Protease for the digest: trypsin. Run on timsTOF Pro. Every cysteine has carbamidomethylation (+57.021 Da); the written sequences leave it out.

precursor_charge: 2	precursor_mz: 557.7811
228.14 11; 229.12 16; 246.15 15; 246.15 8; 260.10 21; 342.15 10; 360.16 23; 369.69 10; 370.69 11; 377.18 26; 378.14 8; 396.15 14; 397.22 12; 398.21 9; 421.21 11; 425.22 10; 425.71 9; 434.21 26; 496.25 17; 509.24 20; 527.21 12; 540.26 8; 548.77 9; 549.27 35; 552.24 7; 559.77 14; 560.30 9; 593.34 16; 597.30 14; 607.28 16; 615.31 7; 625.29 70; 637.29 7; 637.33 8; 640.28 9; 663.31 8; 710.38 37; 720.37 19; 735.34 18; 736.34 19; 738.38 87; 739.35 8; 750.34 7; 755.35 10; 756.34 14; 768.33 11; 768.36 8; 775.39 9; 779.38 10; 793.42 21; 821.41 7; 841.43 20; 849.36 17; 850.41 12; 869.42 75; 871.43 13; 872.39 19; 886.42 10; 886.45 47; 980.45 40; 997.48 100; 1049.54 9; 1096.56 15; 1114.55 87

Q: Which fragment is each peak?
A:
b8: 997.48
b6: 738.38
parent: 1114.55
b7: 869.42
b5: 625.29
b8-NH3: 980.45
a6: 710.38
parent-NH3++: 549.27
y3: 377.18
y7-H2O++: 434.21
y3-NH3: 360.16
int MQ: 260.10
int EHEI: 509.24
a7: 841.43
b6-H2O: 720.37
b4: 496.25
y2-NH3: 229.12
b5-H2O: 607.28
y2: 246.15
a5: 597.30
int EHE: 396.15
y2-H2O: 228.14
b6++: 369.69
parent-H2O++: 548.77
y6-NH3: 739.35
int EHE-H2O: 378.14

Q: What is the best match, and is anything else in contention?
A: TKEHEIMQV (99%)